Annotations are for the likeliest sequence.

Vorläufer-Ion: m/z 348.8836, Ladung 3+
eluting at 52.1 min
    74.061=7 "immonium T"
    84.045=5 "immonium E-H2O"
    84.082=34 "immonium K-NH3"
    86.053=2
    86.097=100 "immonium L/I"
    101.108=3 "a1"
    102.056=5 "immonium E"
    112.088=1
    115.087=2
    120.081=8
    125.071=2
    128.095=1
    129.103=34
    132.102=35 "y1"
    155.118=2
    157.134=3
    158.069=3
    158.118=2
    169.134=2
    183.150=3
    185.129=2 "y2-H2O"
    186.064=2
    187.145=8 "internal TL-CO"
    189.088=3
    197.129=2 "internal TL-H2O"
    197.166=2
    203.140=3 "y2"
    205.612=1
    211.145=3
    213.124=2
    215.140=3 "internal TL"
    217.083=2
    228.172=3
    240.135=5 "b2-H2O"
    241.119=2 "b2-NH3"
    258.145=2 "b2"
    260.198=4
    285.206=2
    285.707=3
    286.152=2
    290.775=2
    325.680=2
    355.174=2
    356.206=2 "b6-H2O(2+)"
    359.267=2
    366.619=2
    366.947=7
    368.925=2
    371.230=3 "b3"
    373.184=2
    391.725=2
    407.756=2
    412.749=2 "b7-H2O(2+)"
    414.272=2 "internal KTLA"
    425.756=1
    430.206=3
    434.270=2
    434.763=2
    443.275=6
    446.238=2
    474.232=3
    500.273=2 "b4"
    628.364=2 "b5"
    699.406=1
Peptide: KELEKTLAL [secure]
PTMs: none
Chemical formula: C47H85N11O15
Calculated mass: 1043.6227 Da
Precursor error: +6.0 ppm
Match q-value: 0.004
Protein match: LYR motif-containing protein 2 (LYRM2, Q9NU23)

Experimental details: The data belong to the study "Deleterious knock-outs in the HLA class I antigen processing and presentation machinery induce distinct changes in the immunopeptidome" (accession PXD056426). This sample is of Homo sapiens origin. Experimental condition: strain: HAP1; material: cultured cells; extract: HLA class I immunopeptides (W6/32 immunoprecipitation). Enzyme: none (no digestion step). MS2 spectra: HCD, acquired on Q Exactive HF.